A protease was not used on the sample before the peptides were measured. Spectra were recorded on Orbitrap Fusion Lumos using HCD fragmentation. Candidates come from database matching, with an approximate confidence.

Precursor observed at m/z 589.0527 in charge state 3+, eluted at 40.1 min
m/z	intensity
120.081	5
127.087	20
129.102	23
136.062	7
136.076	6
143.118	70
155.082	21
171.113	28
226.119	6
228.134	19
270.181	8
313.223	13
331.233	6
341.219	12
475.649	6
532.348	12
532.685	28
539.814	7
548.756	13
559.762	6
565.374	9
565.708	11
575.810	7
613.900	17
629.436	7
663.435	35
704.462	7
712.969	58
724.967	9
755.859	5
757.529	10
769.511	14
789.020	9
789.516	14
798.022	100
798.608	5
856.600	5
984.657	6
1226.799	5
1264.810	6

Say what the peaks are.
331.233 y_3+
629.436 y_6+
757.529 y_7+
856.600 y_8+
984.657 y_9+
1226.799 y_11+
613.900 y_11++
663.435 y_12++
712.969 y_13++
769.511 y_14++
798.022 y_15++
532.348 y_15+++
565.374 y_16+++
171.113 b_2+
228.134 b_3+
341.219 b_4+
129.102 y_1-H2O+
313.223 y_3-H2O+
704.462 y_13-NH3++
789.516 y_15-NH3++
143.118 a_2+
270.181 internal VGI
565.708 y_16+++ iso1

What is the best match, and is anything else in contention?
AVGIVVNKQVKGKILAK (prob. 0.99)